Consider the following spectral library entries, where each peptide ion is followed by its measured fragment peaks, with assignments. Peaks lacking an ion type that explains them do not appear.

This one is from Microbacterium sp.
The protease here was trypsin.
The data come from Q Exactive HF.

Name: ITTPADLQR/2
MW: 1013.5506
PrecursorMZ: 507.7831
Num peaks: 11
86.10 66 L/I immonium
175.12 13 y1
187.14 11 a2
197.13 37 b2-H2O
215.14 13 b2
350.19 14 y6^2
416.26 14 y3
531.29 15 y4
602.33 19 y5
699.37 100 y6
800.43 40 y7
Reliability: near certain

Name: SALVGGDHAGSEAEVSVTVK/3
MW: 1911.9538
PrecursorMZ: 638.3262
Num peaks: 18
147.11 33 y1
159.08 82 b2
185.17 52 internal LV-CO
209.11 7 internal HA
213.16 8 internal LV
246.18 12 y2
272.16 100 b3
347.23 38 y3
367.13 17 internal GGDH
446.30 7 y4
533.33 35 y5
632.40 8 y6
771.88 29 y16^2
821.41 11 y17^2
832.47 10 y8
961.51 9 y9
1105.58 39 y11
1176.61 25 y12
Reliability: near certain